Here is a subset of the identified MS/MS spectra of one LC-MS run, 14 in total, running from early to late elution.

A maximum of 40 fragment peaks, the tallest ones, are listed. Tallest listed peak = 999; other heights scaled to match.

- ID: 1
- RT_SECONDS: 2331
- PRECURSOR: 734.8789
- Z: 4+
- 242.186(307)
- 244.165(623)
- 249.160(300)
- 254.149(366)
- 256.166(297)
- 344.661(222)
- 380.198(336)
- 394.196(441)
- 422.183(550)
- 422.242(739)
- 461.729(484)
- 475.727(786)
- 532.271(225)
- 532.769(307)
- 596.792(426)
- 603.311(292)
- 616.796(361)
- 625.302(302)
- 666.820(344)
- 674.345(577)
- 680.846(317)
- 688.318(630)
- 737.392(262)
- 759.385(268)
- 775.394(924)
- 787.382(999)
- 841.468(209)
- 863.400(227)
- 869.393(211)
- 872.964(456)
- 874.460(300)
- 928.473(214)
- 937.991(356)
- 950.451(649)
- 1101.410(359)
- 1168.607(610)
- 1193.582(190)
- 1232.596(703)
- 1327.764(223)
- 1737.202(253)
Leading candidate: ALNDHHVYLEGTLLKPNM(+15.99)VTAGQSSPK (prob. 0.99)
Species: Diaphorina citri; Precursor neutral mass: 2935.486 Da
Annotation:
| m/z | ion |
|---|---|
| 244.165 | y2 |
| 603.311 | y6 |
| 674.345 | y7 |
| 775.394 | y8 |
| 874.460 | y9 |
| 1232.596 | y12 |
| 616.796 | y12++ |
| 680.846 | y13++ |
| 737.392 | y14++ |
| 872.964 | y17++ |
| 688.318 | b6 |
| 344.661 | b6++ |
| 787.382 | b7 |
| 394.196 | b7++ |
| 950.451 | b8 |
| 475.727 | b8++ |
| 532.271 | b9++ |
| 596.792 | b10++ |
| 625.302 | b11++ |
| 928.473 | y18-H2O++ |
| 666.820 | b12-H2O++ |
| 759.385 | a7 |
| 242.186 | internal-LK |

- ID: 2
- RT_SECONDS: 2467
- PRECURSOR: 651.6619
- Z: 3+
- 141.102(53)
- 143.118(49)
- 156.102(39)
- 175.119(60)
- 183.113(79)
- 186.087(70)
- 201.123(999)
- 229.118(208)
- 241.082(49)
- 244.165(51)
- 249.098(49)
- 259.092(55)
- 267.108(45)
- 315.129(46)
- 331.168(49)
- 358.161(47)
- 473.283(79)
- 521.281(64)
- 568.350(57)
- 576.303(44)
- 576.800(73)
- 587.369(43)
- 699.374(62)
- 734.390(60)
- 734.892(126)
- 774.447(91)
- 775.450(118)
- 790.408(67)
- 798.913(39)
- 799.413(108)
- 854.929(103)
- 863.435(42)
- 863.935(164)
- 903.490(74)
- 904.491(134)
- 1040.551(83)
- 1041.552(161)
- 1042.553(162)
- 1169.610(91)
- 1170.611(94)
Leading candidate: DLEEANIQHESTLANLR (prob. 0.90)
Precursor neutral mass: 1951.964 Da
Annotation:
| m/z | ion |
|---|---|
| 175.119 | y1 |
| 473.283 | y4 |
| 774.447 | y7 |
| 903.490 | y8 |
| 1040.551 | y9 |
| 229.118 | b2 |
| 358.161 | b3 |
| 201.123 | a2 |
| 186.087 | internal-AN |
| 241.082 | internal-EE-H2O |
| 249.098 | internal-HE-H2O |
| 259.092 | internal-EE |
| 267.108 | internal-HE |
| 315.129 | internal-EAN |

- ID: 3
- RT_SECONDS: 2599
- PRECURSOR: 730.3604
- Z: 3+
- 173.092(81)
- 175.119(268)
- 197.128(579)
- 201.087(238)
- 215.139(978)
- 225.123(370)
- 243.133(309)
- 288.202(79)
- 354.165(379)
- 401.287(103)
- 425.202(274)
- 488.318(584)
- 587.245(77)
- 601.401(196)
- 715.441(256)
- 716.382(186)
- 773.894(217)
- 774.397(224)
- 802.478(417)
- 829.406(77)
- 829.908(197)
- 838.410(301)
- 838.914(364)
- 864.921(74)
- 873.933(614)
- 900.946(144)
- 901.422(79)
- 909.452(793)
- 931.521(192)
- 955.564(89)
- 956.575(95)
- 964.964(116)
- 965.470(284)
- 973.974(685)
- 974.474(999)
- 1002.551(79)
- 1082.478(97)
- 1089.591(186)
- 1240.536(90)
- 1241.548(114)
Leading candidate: ELEAAEDRADSAESNLSLIR (prob. 0.99)
Species: Diaphorina citri; Precursor neutral mass: 2188.059 Da
Annotation:
| m/z | ion |
|---|---|
| 175.119 | y1 |
| 288.202 | y2 |
| 401.287 | y3 |
| 488.318 | y4 |
| 601.401 | y5 |
| 715.441 | y6 |
| 802.478 | y7 |
| 931.521 | y8 |
| 1002.551 | y9 |
| 1089.591 | y10 |
| 716.382 | y13++ |
| 773.894 | y14++ |
| 838.410 | y15++ |
| 873.933 | y16++ |
| 909.452 | y17++ |
| 973.974 | y18++ |
| 243.133 | b2 |
| 829.406 | y15-H2O++ |
| 829.908 | y15-NH3++ |
| 864.921 | y16-H2O++ |
| 900.946 | y17-NH3++ |
| 964.964 | y18-H2O++ |
| 965.470 | y18-NH3++ |
| 225.123 | b2-H2O |
| 354.165 | b3-H2O |
| 425.202 | b4-H2O |
| 1082.478 | b10-H2O |
| 1240.536 | b12-H2O |
| 215.139 | a2 |
| 173.092 | internal-EA-CO |
| 201.087 | internal-EA |
| 774.397 | y14++ isotope |
| 838.914 | y15++ isotope |
| 974.474 | y18++ isotope |
| 1241.548 | b12-H2O isotope |

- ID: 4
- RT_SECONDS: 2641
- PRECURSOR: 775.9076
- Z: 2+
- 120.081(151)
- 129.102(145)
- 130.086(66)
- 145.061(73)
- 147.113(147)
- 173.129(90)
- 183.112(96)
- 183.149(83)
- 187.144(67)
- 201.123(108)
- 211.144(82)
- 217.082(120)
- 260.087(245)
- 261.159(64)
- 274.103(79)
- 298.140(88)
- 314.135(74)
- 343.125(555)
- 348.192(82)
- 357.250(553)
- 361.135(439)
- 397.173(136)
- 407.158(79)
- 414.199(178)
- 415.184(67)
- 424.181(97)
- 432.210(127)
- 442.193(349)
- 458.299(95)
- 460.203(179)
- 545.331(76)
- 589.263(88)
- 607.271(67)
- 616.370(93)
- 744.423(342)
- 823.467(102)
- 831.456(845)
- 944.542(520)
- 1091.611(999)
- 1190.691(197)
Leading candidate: SGDTVFLSGAASTPIK (prob. 0.99)
Species: Diaphorina citri; Precursor neutral mass: 1549.801 Da
Annotation:
| m/z | ion |
|---|---|
| 147.113 | y1 |
| 357.250 | y3 |
| 458.299 | y4 |
| 545.331 | y5 |
| 616.370 | y6 |
| 744.423 | y8 |
| 831.456 | y9 |
| 944.542 | y10 |
| 1091.611 | y11 |
| 1190.691 | y12 |
| 145.061 | b2 |
| 260.087 | b3 |
| 361.135 | b4 |
| 460.203 | b5 |
| 607.271 | b6 |
| 129.102 | y1-H2O |
| 130.086 | y1-NH3 |
| 343.125 | b4-H2O |
| 442.193 | b5-H2O |
| 589.263 | b6-H2O |
| 432.210 | a5 |
| 173.129 | internal-TV-CO |
| 183.112 | internal-TV-H2O |
| 183.149 | internal-PI-CO |
| 201.123 | internal-TV |
| 211.144 | internal-PI |
| 217.082 | internal-DT |
| 261.159 | internal-FL |
| 274.103 | internal-GDT |
| 348.192 | internal-TVF |
| 120.081 | imm F |

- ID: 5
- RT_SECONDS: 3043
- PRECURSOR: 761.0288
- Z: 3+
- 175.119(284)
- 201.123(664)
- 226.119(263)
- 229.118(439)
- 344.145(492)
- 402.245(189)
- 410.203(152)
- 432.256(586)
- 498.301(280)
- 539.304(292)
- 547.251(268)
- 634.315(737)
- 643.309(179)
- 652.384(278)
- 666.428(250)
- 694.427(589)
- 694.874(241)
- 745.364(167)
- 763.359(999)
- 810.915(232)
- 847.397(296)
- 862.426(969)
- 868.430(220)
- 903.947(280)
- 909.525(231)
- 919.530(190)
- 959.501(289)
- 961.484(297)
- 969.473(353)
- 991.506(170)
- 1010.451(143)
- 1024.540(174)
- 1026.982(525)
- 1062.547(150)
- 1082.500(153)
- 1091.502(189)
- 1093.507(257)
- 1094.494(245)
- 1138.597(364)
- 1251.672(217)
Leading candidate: VEDMADMTHLNDASVLHNLR (prob. 0.99)
Species: Diaphorina citri; Precursor neutral mass: 2280.065 Da
Annotation:
| m/z | ion |
|---|---|
| 175.119 | y1 |
| 402.245 | y3 |
| 539.304 | y4 |
| 652.384 | y5 |
| 909.525 | y8 |
| 1138.597 | y10 |
| 1251.672 | y11 |
| 694.874 | y12++ |
| 810.915 | y14++ |
| 868.430 | y15++ |
| 903.947 | y16++ |
| 969.473 | y17++ |
| 1026.982 | y18++ |
| 1091.502 | y19++ |
| 229.118 | b2 |
| 344.145 | b3 |
| 1082.500 | y19-H2O++ |
| 201.123 | a2 |

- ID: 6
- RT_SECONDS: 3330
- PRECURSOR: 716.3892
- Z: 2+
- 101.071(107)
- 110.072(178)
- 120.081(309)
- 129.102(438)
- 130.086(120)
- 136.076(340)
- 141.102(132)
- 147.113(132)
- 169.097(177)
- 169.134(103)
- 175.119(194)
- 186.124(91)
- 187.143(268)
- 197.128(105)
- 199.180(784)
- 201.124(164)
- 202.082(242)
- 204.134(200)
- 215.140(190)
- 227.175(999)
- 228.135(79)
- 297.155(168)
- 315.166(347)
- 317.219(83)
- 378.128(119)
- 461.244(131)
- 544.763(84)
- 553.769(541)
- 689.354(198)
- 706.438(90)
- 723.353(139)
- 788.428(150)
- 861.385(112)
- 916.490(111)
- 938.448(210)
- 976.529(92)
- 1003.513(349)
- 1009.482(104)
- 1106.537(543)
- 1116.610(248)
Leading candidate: LIVPASQC(+45.99)GSIIGK (prob. 0.99)
Species: Diaphorina citri; Precursor neutral mass: 1430.764 Da
Annotation:
| m/z | ion |
|---|---|
| 147.113 | y1 |
| 204.134 | y2 |
| 317.219 | y3 |
| 723.353 | y7 |
| 938.448 | y9 |
| 1009.482 | y10 |
| 1106.537 | y11 |
| 553.769 | y11++ |
| 227.175 | b2 |
| 129.102 | y1-H2O |
| 130.086 | y1-NH3 |
| 186.124 | y2-H2O |
| 544.763 | y11-H2O++ |
| 199.180 | a2 |
| 141.102 | internal-PA-CO |
| 169.097 | internal-PA |
| 169.134 | internal-VP-CO |
| 197.128 | internal-VP |
| 201.124 | internal-SI |
| 101.071 | imm Q |

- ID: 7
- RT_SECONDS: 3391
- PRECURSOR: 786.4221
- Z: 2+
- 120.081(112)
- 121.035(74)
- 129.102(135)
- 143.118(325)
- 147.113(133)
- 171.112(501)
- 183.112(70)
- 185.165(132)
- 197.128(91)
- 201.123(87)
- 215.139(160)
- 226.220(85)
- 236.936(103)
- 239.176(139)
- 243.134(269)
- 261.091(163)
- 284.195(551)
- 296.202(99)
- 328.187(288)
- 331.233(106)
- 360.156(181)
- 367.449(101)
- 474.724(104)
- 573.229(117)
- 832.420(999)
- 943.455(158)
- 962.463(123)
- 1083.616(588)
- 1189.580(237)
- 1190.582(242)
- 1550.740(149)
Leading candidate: AVLVDLEPGTMDAIK (prob. 0.90)
Species: Diaphorina citri; Precursor neutral mass: 1570.830 Da
Annotation:
| m/z | ion |
|---|---|
| 147.113 | y1 |
| 331.233 | y3 |
| 832.420 | y8 |
| 1189.580 | y11 |
| 171.112 | b2 |
| 284.195 | b3 |
| 129.102 | y1-H2O |
| 943.455 | y9-H2O |
| 143.118 | a2 |
| 215.139 | internal-LE-CO |
| 243.134 | internal-LE |
| 328.187 | internal-LVD |
| 573.229 | internal-PGTMDA |
| 1190.582 | y11 isotope |

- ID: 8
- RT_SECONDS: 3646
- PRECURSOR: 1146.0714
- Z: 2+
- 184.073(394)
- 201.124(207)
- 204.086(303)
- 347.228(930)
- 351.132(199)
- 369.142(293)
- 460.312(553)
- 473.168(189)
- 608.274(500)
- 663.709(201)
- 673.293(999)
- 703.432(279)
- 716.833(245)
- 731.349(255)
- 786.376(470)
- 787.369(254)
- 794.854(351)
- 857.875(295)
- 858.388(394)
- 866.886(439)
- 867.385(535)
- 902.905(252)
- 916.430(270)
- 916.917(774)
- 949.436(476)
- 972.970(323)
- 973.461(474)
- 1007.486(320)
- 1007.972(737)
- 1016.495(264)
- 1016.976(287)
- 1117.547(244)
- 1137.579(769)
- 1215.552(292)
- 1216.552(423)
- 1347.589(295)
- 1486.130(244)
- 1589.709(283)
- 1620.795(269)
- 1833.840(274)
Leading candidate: TREGNDLYHEMIESGVISLK (prob. 0.90)
Species: Diaphorina citri; Precursor neutral mass: 2290.128 Da
Annotation:
| m/z | ion |
|---|---|
| 347.228 | y3 |
| 460.312 | y4 |
| 703.432 | y7 |
| 673.293 | b6 |
| 786.376 | b7 |
| 949.436 | b8 |
| 1215.552 | b10 |
| 608.274 | b10++ |
| 794.854 | b13++ |
| 866.886 | b15++ |
| 916.430 | b16++ |
| 972.970 | b17++ |
| 1016.495 | b18++ |
| 857.875 | b15-H2O++ |
| 1007.486 | b18-H2O++ |
| 1007.972 | b18-NH3++ |
| 1137.579 | parent-NH3++ |
| 201.124 | internal-IS |
| 867.385 | b15++ isotope |
| 1216.552 | b10 isotope |

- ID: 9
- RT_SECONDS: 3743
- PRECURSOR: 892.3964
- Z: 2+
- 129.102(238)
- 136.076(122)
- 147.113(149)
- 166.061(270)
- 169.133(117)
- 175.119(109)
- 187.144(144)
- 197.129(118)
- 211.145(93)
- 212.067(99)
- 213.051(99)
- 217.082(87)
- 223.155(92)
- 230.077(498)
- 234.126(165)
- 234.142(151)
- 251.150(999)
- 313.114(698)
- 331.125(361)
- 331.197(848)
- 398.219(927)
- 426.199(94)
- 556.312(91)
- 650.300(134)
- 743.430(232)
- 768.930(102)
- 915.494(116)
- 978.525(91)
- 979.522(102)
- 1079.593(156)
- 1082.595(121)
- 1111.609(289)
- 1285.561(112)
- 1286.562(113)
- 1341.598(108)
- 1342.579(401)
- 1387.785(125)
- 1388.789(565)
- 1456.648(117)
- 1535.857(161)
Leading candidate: NDTLGGTC(+45.99)LNVGC(+45.99)IPSK (prob. 0.90)
Species: Diaphorina citri; Precursor neutral mass: 1782.778 Da
Annotation:
| m/z | ion |
|---|---|
| 147.113 | y1 |
| 234.142 | y2 |
| 331.197 | y3 |
| 650.300 | y6 |
| 230.077 | b2 |
| 331.125 | b3 |
| 129.102 | y1-H2O |
| 212.067 | b2-H2O |
| 213.051 | b2-NH3 |
| 313.114 | b3-H2O |
| 426.199 | b4-H2O |

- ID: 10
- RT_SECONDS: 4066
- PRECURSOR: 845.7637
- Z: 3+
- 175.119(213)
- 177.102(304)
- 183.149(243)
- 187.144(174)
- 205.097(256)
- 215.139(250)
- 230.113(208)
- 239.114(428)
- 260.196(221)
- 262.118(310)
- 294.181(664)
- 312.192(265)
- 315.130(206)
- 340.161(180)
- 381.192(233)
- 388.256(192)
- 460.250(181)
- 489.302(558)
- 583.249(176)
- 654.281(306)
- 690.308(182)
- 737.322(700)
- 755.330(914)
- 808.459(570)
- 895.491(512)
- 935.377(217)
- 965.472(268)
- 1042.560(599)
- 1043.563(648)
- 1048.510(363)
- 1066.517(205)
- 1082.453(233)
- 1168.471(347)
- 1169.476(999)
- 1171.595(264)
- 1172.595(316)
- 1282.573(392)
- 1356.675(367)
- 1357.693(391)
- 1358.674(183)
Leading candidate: THTQDATPLTLGQEFSGYVTQLK (prob. 0.98)
Precursor neutral mass: 2534.269 Da
Annotation:
| m/z | ion |
|---|---|
| 260.196 | y2 |
| 388.256 | y3 |
| 489.302 | y4 |
| 808.459 | y7 |
| 895.491 | y8 |
| 1042.560 | y9 |
| 1171.595 | y10 |
| 1356.675 | y12 |
| 239.114 | b2 |
| 340.161 | b3 |
| 583.249 | b5 |
| 654.281 | b6 |
| 755.330 | b7 |
| 965.472 | b9 |
| 1066.517 | b10 |
| 737.322 | b7-H2O |
| 1048.510 | b10-H2O |
| 187.144 | internal-LT-CO |
| 215.139 | internal-LT |
| 230.113 | internal-TQ |
| 294.181 | internal-TPL-H2O |
| 312.192 | internal-TPL |
| 315.130 | internal-QDA |
| 1043.563 | y9 isotope |
| 1172.595 | y10 isotope |

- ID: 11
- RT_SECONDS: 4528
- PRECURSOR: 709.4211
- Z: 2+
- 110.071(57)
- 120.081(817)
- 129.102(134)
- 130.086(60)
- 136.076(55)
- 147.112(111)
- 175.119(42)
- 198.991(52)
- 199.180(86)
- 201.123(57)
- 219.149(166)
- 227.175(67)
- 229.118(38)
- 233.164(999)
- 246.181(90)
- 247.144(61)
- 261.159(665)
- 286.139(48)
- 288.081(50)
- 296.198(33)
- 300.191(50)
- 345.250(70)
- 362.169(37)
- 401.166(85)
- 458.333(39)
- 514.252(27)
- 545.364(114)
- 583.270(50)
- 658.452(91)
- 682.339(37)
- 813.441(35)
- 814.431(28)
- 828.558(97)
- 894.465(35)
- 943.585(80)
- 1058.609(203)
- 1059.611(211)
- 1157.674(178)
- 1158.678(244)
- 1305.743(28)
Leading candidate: IFVDDGLISLVVK (prob. 0.99)
Species: Diaphorina citri; Precursor neutral mass: 1416.828 Da
Annotation:
| m/z | ion |
|---|---|
| 147.112 | y1 |
| 246.181 | y2 |
| 345.250 | y3 |
| 458.333 | y4 |
| 545.364 | y5 |
| 658.452 | y6 |
| 828.558 | y8 |
| 943.585 | y9 |
| 1058.609 | y10 |
| 1157.674 | y11 |
| 261.159 | b2 |
| 129.102 | y1-H2O |
| 130.086 | y1-NH3 |
| 233.164 | a2 |
| 199.180 | internal-LI-CO |
| 201.123 | internal-IS |
| 219.149 | internal-FV-CO |
| 227.175 | internal-LI |
| 247.144 | internal-FV |
| 286.139 | internal-DGL |
| 288.081 | internal-DDG |
| 300.191 | internal-SLV |
| 362.169 | internal-FVD |
| 401.166 | internal-DDGL |
| 120.081 | imm F |
| 1059.611 | y10 isotope |
| 1158.678 | y11 isotope |

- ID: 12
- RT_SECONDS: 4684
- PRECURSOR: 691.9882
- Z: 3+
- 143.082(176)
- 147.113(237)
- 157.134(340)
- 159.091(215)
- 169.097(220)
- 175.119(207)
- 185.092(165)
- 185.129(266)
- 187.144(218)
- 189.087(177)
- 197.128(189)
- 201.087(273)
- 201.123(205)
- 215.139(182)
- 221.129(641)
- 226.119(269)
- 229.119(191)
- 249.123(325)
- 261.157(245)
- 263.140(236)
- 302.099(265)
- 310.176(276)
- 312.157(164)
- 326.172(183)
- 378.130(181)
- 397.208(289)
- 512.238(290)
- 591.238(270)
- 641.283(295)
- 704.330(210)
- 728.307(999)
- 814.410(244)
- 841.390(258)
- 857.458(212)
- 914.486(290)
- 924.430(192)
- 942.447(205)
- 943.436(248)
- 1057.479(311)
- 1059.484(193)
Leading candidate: AAFDDAIAELDTLSEDSYK (prob. 0.99)
Species: Diaphorina citri; Precursor neutral mass: 2072.943 Da
Annotation:
| m/z | ion |
|---|---|
| 147.113 | y1 |
| 310.176 | y2 |
| 397.208 | y3 |
| 512.238 | y4 |
| 641.283 | y5 |
| 728.307 | y6 |
| 841.390 | y7 |
| 942.447 | y8 |
| 1057.479 | y9 |
| 143.082 | b2 |
| 591.238 | b6 |
| 704.330 | b7 |
| 924.430 | y8-H2O |
| 302.099 | internal-DDA |
| 378.130 | internal-FDD |

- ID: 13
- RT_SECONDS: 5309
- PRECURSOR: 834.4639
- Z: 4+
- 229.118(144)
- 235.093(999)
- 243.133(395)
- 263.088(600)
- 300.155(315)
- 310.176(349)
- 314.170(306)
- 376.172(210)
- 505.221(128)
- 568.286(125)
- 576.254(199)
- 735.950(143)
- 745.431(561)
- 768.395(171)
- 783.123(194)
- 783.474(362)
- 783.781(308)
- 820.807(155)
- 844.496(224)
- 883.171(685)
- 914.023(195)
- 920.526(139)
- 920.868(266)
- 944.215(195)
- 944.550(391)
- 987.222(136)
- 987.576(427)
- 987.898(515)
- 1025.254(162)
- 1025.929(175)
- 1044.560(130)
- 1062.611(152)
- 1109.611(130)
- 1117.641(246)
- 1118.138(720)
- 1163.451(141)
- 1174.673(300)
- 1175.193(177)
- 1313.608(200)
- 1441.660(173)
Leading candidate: C(+45.99)LIEALDAILPPSRPTEKPLRLPLQDVYK (prob. 0.90)
Species: Diaphorina citri; Precursor neutral mass: 3333.826 Da
Annotation:
| m/z | ion |
|---|---|
| 310.176 | y2 |
| 1117.641 | y19++ |
| 745.431 | y19+++ |
| 783.123 | y20+++ |
| 820.807 | y21+++ |
| 844.496 | y22+++ |
| 920.526 | y24+++ |
| 944.215 | y25+++ |
| 987.222 | y26+++ |
| 1062.611 | y28+++ |
| 263.088 | b2 |
| 376.172 | b3 |
| 505.221 | b4 |
| 576.254 | b5 |
| 235.093 | a2 |
| 300.155 | internal-ALD |
| 314.170 | internal-IEA |
| 920.868 | y24+++ isotope |
| 944.550 | y25+++ isotope |

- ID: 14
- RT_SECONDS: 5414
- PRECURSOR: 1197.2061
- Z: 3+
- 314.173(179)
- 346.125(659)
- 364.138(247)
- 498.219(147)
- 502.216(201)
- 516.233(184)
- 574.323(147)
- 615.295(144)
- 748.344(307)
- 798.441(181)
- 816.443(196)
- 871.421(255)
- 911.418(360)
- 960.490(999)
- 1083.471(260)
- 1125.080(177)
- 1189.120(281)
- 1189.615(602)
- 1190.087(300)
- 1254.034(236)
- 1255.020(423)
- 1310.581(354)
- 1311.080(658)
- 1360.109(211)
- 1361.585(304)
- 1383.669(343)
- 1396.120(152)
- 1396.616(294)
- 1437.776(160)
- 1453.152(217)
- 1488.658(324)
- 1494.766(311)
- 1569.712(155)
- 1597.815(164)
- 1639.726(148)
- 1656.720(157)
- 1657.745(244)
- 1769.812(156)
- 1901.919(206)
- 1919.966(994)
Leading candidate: AEISDVANAVLDGADC(+45.99)VMLSGETAKGDYPVEC(+45.99)VR (prob. 0.90)
Precursor neutral mass: 3588.596 Da
Annotation:
| m/z | ion |
|---|---|
| 748.344 | y6 |
| 911.418 | y7 |
| 1083.471 | y9 |
| 1383.669 | y12 |
| 1569.712 | y14 |
| 1656.720 | y15 |
| 1769.812 | y16 |
| 1254.034 | y23++ |
| 1310.581 | y24++ |
| 1360.109 | y25++ |
| 314.173 | b3 |
| 516.233 | b5 |
| 615.295 | b6 |
| 871.421 | b9 |
| 1639.726 | y15-NH3 |
| 498.219 | b5-H2O |
| 1311.080 | y24++ isotope |

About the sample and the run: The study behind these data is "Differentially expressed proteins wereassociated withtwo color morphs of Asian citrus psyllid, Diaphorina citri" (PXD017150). Organism(s): Diaphorina citri. Whole psyllids cryoground, TCA/acetone precipitation, urea/TEAB resuspension, DTT reduction, MMTS alkylation, trypsin digestion, MCX SPE cleanup; LC-MS/MS on a Q Exactive. Cleavage enzyme: trypsin. The instrument in this experiment was Q Exactive.